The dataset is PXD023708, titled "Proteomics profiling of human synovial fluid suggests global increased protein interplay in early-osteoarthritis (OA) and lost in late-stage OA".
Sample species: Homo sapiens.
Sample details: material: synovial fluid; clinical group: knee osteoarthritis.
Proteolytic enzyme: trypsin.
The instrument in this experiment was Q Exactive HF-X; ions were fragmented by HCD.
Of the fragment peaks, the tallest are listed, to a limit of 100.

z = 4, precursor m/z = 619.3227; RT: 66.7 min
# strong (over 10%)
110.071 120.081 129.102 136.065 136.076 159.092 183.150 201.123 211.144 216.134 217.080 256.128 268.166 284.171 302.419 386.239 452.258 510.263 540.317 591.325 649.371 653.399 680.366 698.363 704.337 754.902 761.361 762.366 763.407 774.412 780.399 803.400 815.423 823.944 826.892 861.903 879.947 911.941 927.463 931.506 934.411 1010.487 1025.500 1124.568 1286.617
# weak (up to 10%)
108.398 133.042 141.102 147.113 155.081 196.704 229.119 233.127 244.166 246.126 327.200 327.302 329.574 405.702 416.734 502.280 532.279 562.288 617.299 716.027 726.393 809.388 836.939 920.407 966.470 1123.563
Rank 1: SK[Carbamidomethyl]LPGIVAEGRDDLYVSDAFHK [0.50] / [Carbamidomethyl]-SKLPGIVAEGRDDLYVSDAFHK [0.25]
These differ only in where the modification sits.
Neutral mass: 2473.262 Da
Labelled peaks for the leading candidate: 110.071: imm H, 120.081: imm F, 129.102: y1-H2O, 136.076: imm Y, 147.113: y1, 256.128: b2-NH3, 268.166: int. LPG, 284.171: y2, 327.200: b6++, 386.239: b3, 502.280: y4, 540.317: b5, 617.299: y5, 653.399: b6, 698.363: b13++, 704.337: y6, 754.902: b14++, 803.400: y7, 861.903: y15++, 966.470: y8